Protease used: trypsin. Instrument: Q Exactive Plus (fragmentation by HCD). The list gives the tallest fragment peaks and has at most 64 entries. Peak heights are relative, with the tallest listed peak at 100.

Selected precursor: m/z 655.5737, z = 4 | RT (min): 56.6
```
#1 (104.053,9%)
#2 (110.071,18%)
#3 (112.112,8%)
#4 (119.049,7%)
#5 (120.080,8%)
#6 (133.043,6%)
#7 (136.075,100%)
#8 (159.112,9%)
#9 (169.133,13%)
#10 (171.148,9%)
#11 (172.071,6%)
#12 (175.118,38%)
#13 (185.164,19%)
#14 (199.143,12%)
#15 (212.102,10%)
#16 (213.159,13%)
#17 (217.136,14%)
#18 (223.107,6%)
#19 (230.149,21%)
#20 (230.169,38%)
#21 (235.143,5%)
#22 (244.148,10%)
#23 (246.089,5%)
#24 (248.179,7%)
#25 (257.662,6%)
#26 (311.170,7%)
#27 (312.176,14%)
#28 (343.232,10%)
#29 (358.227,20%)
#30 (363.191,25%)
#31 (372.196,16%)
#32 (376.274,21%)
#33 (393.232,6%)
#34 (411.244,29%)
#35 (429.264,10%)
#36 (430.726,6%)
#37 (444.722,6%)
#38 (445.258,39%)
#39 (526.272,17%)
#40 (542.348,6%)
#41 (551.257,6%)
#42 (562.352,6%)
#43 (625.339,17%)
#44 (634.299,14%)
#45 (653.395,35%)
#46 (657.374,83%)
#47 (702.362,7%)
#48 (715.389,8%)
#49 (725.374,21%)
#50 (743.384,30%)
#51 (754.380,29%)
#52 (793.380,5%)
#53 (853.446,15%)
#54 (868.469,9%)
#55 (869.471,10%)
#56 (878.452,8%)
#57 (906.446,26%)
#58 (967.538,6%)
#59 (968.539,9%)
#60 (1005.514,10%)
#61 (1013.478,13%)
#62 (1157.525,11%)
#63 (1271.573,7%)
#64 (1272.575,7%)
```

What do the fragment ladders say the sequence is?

The precursor, m/z 655.5737 with charge state 4+, has neutral mass 2618.266 Da.

y ladder (C-terminus first), start = water + proton (19.018):
y1 175.118: +156.100 = R
y2 312.176: +137.058 = H
y3 411.244: +99.068 = V
y4 526.272: +115.028 = D
y5 625.339: +99.067 = V
y6 754.380: +129.041 = E
y7 853.446: +99.066 = V
y8 1013.478: +160.032 = C(+57.02)
y10 1157.525: +144.047 = maybe G + S; order not shown
y11 1271.573: +114.048 = N
What remains between the final y ion and the whole peptide (MH+)? 1347.70 = a gap of unknown composition

Reading from the N-terminal end, the b series starts at a proton (1.007):
b1 358.227: +357.220 = Q with the terminal +229.16
b2 445.258: +87.031 = S
b 743.384: +298.126 = a gap of unknown composition
b 906.446: +163.062 = Y
b 1005.514: +99.068 = V

From b 1005.514, y 1271.573 and the neutral mass: 343.19 = a gap of unknown composition

What the steps support is (+229.16)-QS{298.126}YV{343.19}N{144.047}C(+57.02)VEVDVHR; they leave the rest open.

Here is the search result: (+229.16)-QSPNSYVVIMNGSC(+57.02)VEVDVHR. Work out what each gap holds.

The gap of 298.126 is PNS, calculated 298.128.
The gap of 343.19 is VIM, calculated 343.193.
The gap of 144.047 is GS, calculated 144.053.
Total: 2618.278 Da calculated, 2618.266 Da from the precursor.

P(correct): 99%
Peak labels: 104.053 (imm. M), 110.071 (imm. H), 133.043 (imm. C(cam)), 136.075 (imm. Y), 171.148 (int. VV-CO), 172.071 (int. NG), 175.118 (y1), 185.164 (int. VI-CO), 199.143 (int. VV), 212.102 (int. PN), 213.159 (int. VI), 230.169 (tag ion), 246.089 (int. MN), 312.176 (y2), 358.227 (b1), 393.232 (y3-H2O), 411.244 (y3), 445.258 (b2), 526.272 (y4), 625.339 (y5), 715.389 (a5), 725.374 (b5-H2O), 743.384 (b5), 754.380 (y6), 853.446 (y7), 878.452 (a6), 906.446 (b6), 1005.514 (b7), 1013.478 (y8), 1157.525 (y10), 1271.573 (y11), 1272.575 (y11 isotope)